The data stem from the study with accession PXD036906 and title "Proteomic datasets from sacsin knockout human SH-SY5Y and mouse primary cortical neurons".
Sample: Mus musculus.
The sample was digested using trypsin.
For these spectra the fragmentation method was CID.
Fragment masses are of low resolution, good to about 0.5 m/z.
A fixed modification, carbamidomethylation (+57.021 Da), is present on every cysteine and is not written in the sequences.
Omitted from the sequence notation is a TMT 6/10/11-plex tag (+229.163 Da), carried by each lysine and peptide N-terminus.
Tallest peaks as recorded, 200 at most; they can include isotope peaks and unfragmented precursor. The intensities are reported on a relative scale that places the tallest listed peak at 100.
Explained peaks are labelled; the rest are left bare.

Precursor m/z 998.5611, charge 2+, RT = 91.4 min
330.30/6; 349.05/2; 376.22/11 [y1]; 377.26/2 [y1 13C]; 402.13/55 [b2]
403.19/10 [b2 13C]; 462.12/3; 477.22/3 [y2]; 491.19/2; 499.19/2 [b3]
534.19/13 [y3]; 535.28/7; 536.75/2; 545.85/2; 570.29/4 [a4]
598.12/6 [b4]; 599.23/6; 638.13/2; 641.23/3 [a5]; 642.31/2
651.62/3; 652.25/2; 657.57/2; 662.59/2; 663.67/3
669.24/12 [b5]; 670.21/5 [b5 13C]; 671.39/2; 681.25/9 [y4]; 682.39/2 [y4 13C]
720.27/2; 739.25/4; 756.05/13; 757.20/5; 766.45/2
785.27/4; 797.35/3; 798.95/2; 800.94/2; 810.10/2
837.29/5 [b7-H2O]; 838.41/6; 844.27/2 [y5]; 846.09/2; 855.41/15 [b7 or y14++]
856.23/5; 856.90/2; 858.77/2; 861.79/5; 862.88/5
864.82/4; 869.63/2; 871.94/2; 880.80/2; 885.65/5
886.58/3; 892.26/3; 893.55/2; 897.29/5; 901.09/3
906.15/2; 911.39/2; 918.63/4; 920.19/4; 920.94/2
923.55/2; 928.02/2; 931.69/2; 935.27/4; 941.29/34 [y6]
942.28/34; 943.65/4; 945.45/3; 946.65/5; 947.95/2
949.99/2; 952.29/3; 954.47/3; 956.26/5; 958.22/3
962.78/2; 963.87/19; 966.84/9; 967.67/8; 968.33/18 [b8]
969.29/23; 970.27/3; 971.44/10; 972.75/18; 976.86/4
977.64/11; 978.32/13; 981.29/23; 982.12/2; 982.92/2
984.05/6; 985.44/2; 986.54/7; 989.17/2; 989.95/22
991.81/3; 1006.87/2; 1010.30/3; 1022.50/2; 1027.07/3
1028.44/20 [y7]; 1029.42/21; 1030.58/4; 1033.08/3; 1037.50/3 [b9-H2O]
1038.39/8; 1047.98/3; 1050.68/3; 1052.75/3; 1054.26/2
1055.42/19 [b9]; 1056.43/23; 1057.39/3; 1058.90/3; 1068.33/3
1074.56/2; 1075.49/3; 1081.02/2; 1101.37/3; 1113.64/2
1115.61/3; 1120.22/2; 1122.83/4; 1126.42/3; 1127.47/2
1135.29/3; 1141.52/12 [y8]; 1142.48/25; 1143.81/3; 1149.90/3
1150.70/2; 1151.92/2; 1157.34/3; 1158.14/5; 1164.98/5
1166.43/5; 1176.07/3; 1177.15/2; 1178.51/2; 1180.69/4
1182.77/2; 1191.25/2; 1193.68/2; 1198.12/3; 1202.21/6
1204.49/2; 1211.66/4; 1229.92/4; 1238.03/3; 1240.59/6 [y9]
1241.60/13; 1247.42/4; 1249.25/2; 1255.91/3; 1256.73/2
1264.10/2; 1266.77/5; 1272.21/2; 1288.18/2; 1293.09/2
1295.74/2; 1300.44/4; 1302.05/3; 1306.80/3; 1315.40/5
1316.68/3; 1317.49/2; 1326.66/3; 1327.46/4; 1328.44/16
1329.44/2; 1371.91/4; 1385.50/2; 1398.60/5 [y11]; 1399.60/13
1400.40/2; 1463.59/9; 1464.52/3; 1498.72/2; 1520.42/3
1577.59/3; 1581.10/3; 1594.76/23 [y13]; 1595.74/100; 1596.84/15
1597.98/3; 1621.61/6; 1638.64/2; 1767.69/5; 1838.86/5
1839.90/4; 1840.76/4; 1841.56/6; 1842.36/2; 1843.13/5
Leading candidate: GDPVASVLSPYFGTK
Match confidence: 0.99
Modified residues: only the fixed ones; Formula: C87[13C]8H148N18[15N]2O26; Calculated mass: 1995.1083 Da; Precursor error: -0.3 ppm; Matched intensity: 25%; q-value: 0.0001; Protein's organism: Mus musculus; Order not shown by the fragments: G1-D2